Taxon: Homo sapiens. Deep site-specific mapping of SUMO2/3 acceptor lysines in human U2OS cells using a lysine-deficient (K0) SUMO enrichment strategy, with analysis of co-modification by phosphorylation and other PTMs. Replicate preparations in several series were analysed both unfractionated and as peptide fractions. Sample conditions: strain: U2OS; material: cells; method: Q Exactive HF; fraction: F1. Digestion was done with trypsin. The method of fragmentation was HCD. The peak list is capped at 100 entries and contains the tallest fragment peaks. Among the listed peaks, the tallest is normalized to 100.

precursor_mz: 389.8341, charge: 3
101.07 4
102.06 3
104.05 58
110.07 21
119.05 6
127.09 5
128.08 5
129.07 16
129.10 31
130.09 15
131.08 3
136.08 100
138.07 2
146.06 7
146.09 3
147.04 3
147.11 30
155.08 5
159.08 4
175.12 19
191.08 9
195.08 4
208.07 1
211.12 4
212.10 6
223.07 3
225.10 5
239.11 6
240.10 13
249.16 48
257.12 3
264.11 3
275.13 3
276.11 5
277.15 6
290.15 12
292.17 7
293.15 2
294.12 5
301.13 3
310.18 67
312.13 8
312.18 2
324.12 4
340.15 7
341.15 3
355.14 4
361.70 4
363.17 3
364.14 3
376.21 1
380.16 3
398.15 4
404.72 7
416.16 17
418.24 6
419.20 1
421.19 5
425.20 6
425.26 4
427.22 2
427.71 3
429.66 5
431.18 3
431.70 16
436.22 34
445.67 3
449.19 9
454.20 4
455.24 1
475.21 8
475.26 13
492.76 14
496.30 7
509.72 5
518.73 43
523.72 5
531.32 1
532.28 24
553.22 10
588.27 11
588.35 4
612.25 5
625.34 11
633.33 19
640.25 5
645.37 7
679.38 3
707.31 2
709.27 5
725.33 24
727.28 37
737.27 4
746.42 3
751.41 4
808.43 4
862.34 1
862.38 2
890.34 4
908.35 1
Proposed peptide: MSSHHYDYK - confident
Formula: C51H70N14O16S
Monoisotopic mass: 1166.4815 Da
Explained intensity: 52%
Source protein: Zinc finger protein 445 (ZNF445, P59923)
Residues: 423-431
Organism: Homo sapiens
Measured neutral mass: 1166.480 Da
Order not shown by the fragments: none
Peak assignments: [(104.05, "immonium M"), (110.07, "immonium H"), (129.10, "y1-H2O"), (130.09, "y1-NH3"), (136.08, "immonium Y"), (147.11, "y1"), (191.08, "a2"), (225.10, "internal SH"), (275.13, "internal HH"), (292.17, "y2-H2O"), (293.15, "y2-NH3"), (294.12, "internal SSH-H2O"), (301.13, "internal HY"), (310.18, "y2"), (312.13, "internal SSH"), (363.17, "y5²⁺"), (416.16, "internal HYD"), (425.20, "y3"), (429.66, "b7²⁺"), (431.70, "y6²⁺"), (449.19, "internal SSHH"), (475.21, "y7²⁺"), (509.72, "y8-H2O²⁺"), (518.73, "y8²⁺"), (553.22, "internal HHYD"), (588.27, "y4"), (707.31, "y5-H2O"), (725.33, "y5"), (862.38, "y6")]